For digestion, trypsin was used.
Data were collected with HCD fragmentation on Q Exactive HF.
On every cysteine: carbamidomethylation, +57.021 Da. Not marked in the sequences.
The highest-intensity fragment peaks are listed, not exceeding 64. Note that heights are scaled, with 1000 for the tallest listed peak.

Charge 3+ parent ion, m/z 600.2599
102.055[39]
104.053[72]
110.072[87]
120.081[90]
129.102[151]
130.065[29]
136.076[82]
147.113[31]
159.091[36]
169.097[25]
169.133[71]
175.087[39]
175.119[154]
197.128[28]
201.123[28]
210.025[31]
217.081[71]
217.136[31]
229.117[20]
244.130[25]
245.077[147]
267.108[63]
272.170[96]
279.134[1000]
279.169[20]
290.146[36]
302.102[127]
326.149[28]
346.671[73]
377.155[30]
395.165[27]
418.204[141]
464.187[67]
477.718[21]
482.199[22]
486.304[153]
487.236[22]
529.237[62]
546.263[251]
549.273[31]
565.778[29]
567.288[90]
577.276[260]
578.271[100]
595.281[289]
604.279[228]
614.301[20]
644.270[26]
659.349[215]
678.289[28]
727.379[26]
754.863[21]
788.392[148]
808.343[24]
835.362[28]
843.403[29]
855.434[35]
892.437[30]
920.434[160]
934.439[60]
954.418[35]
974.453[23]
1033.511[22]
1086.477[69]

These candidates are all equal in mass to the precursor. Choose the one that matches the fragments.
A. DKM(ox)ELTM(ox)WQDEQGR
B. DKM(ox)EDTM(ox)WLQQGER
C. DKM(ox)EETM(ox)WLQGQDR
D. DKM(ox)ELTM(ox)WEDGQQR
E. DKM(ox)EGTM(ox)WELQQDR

Selected: E, DKM(ox)EGTM(ox)WELQQDR. The number of matched b and y ions is 3 for A, 2 for B, 4 for C, 2 for D and 7 for E.

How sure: high, 99%
Labelled peaks: 102.06 is Imm-E, 104.05 is Imm-M, 159.09 is Imm-W, 175.12 is y_1, 244.13 is b_2, 290.15 is y_2, 418.20 is y_3, 529.24 is y_4-NH3, 546.26 is y_4, 659.35 is y_5, 788.39 is y_6
Another precursor seems to contribute: HEQSIPPMPY (2+), giving 267.11 is b_2, 279.13 is y_2, 395.17 is b_3, 482.20 is b_4, 595.28 is b_5, 604.28 is y_5, 920.43 is b_8